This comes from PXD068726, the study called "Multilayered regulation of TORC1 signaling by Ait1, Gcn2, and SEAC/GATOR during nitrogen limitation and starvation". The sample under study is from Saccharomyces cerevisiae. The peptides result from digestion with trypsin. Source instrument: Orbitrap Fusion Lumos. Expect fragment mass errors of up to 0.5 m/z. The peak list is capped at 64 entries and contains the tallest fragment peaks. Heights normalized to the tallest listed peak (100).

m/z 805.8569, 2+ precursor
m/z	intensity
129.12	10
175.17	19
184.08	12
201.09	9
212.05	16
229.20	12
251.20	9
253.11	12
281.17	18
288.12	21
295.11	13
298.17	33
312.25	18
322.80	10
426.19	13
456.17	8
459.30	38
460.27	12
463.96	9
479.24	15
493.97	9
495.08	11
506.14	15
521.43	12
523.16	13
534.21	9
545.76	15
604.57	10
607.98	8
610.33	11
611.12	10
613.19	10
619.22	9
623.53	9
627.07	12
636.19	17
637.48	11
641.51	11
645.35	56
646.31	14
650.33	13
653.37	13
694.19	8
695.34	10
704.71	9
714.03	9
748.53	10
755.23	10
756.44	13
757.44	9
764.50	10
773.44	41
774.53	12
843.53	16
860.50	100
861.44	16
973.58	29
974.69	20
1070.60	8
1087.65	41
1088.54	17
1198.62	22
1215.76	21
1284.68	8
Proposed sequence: NNS(+79.97)QNLSQGEGNIR 99%
Mods: phosphorylation on S3 | Formula: C59H100N23O28P | Intensity explained: 60% | Protein match: DNA replication licensing factor MCM4 (MCM4, P30665) | Protein positions: 50-63 | Observed mass: 1609.699 Da | Order not fixed by the main ion series: G9-E10, G11-N12
Annotation: y1 (175.17), y2 (288.12), y4 (459.30), y6 (645.35), y7 (773.44), y8 (860.50), y9 (973.58), y10 (1087.65), y11 (1215.76), b2 (229.20), y7-NH3 (756.44), y10-NH3 (1070.60), y11-NH3 (1198.62), y12-H3PO4 (1284.68), b2-NH3 (212.05), b3-H3PO4 (298.17), b4-H3PO4 (426.19), b4-H2O (506.14), b6-H3PO4 (653.37), a2 (201.09), a5 (610.33), y4+i (460.27), y6+i (646.31), y7+i (774.53), y8+i (861.44), y9+i (974.69), y10+i (1088.54)